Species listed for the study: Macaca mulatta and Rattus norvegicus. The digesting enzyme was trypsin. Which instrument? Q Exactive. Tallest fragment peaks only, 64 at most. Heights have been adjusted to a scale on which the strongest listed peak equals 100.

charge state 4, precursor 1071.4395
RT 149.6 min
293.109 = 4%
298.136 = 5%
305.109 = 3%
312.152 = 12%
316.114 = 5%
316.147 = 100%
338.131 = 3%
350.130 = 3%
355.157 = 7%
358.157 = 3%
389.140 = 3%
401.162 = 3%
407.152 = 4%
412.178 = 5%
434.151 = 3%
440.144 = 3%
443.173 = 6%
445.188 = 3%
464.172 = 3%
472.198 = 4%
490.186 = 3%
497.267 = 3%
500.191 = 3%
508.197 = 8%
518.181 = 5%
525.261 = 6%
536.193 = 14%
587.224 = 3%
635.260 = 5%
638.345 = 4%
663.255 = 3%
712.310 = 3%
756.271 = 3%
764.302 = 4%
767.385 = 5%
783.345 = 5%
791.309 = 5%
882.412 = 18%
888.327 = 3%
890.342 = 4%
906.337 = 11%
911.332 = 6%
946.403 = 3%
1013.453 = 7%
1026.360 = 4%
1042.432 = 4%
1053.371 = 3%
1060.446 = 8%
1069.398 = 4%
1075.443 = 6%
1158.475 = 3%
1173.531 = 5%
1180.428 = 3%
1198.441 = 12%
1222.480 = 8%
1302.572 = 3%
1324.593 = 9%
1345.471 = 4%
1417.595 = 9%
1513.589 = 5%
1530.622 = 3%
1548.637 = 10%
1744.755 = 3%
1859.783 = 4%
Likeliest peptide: GEEGYPQEGILEDMPVDPSSEAYEM[Oxidation]PSEEGYQDYEPEA
Confidence: fairly high, 90%
Chemical formula: C183H260N40O75S2; Precursor error: +2.0 ppm; Share of listed intensity explained: 65%; Cleavages seen: 13 of 37; Protein: Alpha-synuclein (Snca, P37377); Taxon: Rattus norvegicus; Measured neutral mass: 4281.729 Da; Residues the ladder does not order: G1-E3, G4-Y5, P6-E8, G9-I10, P15-V16, P18-M25, P26-Y34, P36-A38
Ion assignments: internal-YE (293.109), y3-H2O (298.136), internal-PVD (312.152), b3 (316.114), y3 (316.147), internal-EGY (350.130), internal-PQE (355.157), internal-LED (358.157), internal-PSSE (401.162), internal-YQD (407.152), internal-PQEG (412.178), internal-YEM[Oxidation] (440.144), internal-PSEE (443.173), y4 (445.188), internal-GYQD (464.172), internal-PSSEA (472.198), internal-PSEEG (500.191), a5 (508.197), b5-H2O (518.181), internal-PQEGI (525.261), b5 (536.193), internal-PSSEAY (635.260), internal-PQEGIL (638.345), internal-PSEEGY (663.255), b8 (890.342), b10-H2O (1042.432), b10 (1060.446), b11 (1173.531), b12 (1302.572), b13 (1417.595), y13 (1513.589), b14-H2O (1530.622), b14 (1548.637), b16 (1744.755), b17 (1859.783)